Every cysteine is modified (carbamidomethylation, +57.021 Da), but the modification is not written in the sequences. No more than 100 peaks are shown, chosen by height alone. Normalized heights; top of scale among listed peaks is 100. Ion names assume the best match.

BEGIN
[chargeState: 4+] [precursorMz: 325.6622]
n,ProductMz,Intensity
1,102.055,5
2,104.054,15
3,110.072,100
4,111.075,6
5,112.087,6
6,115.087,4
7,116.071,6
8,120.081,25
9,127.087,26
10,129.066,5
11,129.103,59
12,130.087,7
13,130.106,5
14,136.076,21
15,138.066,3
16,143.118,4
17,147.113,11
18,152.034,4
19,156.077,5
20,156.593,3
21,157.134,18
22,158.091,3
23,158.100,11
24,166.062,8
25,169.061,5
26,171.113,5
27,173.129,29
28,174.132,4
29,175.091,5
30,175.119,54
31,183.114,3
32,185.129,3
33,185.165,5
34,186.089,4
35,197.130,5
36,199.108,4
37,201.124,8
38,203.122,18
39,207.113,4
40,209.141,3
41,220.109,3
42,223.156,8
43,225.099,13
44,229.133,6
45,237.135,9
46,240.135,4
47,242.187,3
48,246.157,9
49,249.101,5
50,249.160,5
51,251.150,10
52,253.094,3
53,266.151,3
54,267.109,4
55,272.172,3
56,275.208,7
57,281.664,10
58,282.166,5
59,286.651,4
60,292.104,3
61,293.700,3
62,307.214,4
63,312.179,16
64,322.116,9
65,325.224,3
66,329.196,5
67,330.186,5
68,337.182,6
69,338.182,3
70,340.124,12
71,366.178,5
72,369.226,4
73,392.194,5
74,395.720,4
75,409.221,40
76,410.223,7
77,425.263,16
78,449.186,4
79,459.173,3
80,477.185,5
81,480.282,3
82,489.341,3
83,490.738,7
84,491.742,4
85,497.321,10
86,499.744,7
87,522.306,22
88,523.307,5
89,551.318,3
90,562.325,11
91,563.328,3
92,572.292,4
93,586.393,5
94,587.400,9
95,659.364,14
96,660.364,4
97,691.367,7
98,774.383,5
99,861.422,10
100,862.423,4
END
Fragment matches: 175.119 is y1 +R; 246.157 is y2 +A; 409.221 is y3 +Y; 522.306 is y4 +I; 659.364 is y5 +H; 330.186 is y5^2; 774.383 is y6 +D; 861.422 is y7 +S; 499.744 is y8^2 +H; 220.109 is b4^2; 158.091 is y1-NH3; 229.133 is y2-NH3; 392.194 is y3-NH3; 490.738 is y8-H2O^2; 175.091 is a2; 322.116 is HSD-H2O internal; 340.124 is HSD internal; 366.178 is DHI internal; 477.185 is HSDH internal; 104.054 is imm(M); 110.072 is imm(H); 112.087 is imm(R-NH3); 136.076 is imm(Y); 111.075 is imm(H) M+1; 410.223 is y3 M+1; 523.307 is y4 M+1; 660.364 is y5 M+1; 862.423 is y7 M+1
Assignment: AMVHSDHIYAR
Assignment confidence: secure
Modifications: none
Chemical formula: C56H86N18O16S
Share of listed intensity explained: 42%
Bond coverage: 8 of 10
Protein: DNA replication licensing factor MCM6 (NCU05194, Q7S9D8)
Protein's organism: Neurospora crassa
Precursor neutral mass: 1298.620 Da
Stretches of unproven order: A1-V3

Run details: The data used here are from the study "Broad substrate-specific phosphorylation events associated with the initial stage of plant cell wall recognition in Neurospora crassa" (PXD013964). Organism of origin: Neurospora crassa. Conditions of this sample: strain: FGSC 2489; genotype: wild type; medium: Vogel's salts, pre-grown on 2% sucrose; treatment: D-xylose; dose: 2 mM; time: 2 minute. Digestion of the proteins employed trypsin. Spectra were acquired on Q Exactive.